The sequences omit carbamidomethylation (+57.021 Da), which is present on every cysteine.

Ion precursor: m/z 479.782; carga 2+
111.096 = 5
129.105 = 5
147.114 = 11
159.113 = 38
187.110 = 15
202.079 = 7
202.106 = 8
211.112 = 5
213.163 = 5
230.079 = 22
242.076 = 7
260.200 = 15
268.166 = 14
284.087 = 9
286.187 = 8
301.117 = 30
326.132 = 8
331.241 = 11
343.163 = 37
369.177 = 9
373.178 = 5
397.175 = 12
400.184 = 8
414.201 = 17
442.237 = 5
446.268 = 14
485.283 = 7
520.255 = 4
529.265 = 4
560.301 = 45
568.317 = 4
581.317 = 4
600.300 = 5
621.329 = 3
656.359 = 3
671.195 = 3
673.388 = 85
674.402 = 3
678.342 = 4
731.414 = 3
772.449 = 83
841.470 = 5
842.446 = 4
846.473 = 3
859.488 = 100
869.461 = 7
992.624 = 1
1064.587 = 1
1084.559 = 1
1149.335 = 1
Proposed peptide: VSVLNDALK 0.99
Elemental formula: C42H75N11O14
Theoretical neutral mass: 957.5495 Da
Share of listed intensity explained: 77%
Bonds covered: 8 of 8
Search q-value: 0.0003
Neutral mass: 957.549 Da
Residues whose order the peaks leave open: none
Annotation: 147.114 = y(1), 159.113 = a(2), 187.110 = b(2), 213.163 = int. VL, 230.079 = int. ND, 260.200 = y(2), 268.166 = b(3)-H2O, 301.117 = int. NDA, 331.241 = y(3), 343.163 = int. LND, 414.201 = int. LNDA, 446.268 = y(4), 560.301 = y(5), 656.359 = y(6)-NH3, 673.388 = y(6), 772.449 = y(7), 841.470 = y(8)-H2O, 842.446 = y(8)-NH3, 859.488 = y(8)

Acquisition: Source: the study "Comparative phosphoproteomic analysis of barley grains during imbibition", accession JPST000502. Sample conditions: organism: Hordeum vulgare; strain: Golden Promise; material: embryo; extract: phosphopeptide enrichment (HAMMOC, titania). The enzyme used for digestion was trypsin. Mass spectrometer used: TripleTOF 5600.